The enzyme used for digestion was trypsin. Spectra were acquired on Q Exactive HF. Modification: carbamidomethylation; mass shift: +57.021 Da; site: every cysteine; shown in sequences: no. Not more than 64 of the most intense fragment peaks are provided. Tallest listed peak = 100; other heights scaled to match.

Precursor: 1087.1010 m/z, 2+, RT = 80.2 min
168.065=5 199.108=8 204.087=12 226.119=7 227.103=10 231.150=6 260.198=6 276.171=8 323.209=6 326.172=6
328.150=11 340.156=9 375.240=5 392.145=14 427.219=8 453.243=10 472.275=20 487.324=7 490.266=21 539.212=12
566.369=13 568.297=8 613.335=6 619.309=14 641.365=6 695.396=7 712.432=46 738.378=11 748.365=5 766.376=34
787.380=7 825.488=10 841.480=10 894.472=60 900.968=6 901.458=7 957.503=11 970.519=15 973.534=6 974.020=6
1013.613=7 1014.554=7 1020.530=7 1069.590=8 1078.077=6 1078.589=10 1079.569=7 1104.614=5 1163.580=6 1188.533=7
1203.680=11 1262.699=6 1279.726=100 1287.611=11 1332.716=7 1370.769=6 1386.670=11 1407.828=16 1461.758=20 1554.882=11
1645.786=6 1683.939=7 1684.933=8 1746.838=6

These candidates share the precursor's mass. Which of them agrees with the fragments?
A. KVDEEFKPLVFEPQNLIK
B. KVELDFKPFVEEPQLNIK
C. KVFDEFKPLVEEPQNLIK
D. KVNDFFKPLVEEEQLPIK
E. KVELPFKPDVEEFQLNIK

Chosen: C (KVFDEFKPLVEEPQNLIK).

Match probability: 99%
Ion assignments: 199.11 -> internal EP-CO, 226.12 -> internal PQ, 227.10 -> internal EP, 260.20 -> y2, 276.17 -> internal FK, 375.24 -> b3, 392.15 -> internal FDE, 453.24 -> internal PQNL, 487.32 -> y4, 490.27 -> b4, 539.21 -> internal FDEF, 568.30 -> internal PLVEE, 619.31 -> b5, 712.43 -> y6, 738.38 -> a6, 748.37 -> b6-H2O, 766.38 -> b6, 841.48 -> y7, 894.47 -> b7, 900.97 -> b15^2, 957.50 -> b16^2, 970.52 -> y8, 1069.59 -> y9, 1078.59 -> precursor-NH3^2, 1104.61 -> b9, 1203.68 -> b10, 1262.70 -> y11-NH3, 1279.73 -> y11, 1332.72 -> b11, 1407.83 -> y12, 1461.76 -> b12, 1554.88 -> y13, 1683.94 -> y14, 1684.93 -> y14+i